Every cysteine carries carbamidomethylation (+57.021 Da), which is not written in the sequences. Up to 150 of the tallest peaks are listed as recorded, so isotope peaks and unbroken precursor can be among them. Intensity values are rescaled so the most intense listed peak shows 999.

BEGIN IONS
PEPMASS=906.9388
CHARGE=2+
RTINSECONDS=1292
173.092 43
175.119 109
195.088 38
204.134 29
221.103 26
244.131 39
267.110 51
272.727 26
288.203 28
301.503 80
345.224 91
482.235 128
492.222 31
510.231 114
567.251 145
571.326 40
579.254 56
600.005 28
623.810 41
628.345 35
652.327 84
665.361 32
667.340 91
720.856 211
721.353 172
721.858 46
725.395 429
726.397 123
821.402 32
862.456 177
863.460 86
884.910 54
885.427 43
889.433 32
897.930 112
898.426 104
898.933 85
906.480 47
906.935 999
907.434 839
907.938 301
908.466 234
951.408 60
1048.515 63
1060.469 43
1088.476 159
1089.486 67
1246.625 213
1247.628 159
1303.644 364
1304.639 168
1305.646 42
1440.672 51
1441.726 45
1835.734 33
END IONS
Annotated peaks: y1 175.119, y2 288.203, y3 345.224, y5 571.326, y6 628.345, y7 725.395, y8 862.456, y10 1048.515, y12 1246.625, y12++ 623.810, y13 1303.644, y13++ 652.327, y14 1440.672, y14++ 720.856, b2 173.092, b3 244.131, b5 510.231, b6 567.251, b10 951.408, b11 1088.476, b5-H2O 492.222, a5 482.235, precursor-H2O++ 897.930, precursor++ 906.935, internal-HG 195.088, internal-EH 267.110, y14++ M+1 721.353, y14++ M+2 721.858, y7 M+1 726.397, y8 M+1 863.460, precursor-H2O++ M+1 898.426, precursor-H2O++ M+2 898.933, precursor++ M+1 907.434, precursor++ M+2 907.938, b11 M+1 1089.486, y12 M+1 1247.628, y13 M+1 1304.639, y13 M+2 1305.646
Sequence: TAAEHGPTGEHPGPEGIR - firm, 99%
Modifications: none; Chemical formula: C76H117N25O27; Share of listed intensity explained: 87%; Bond coverage: 13 of 17; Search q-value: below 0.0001; Measured neutral mass: 1811.863 Da; Stretches of unproven order: T1-A2, P7-T8, G9-E10, P14-E15

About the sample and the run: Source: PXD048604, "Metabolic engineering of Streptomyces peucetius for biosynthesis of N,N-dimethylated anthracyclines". Derived from Streptomyces peucetius subsp. caesius. Proteolysis: trypsin. Instrument: Q Exactive HF (fragmentation by HCD).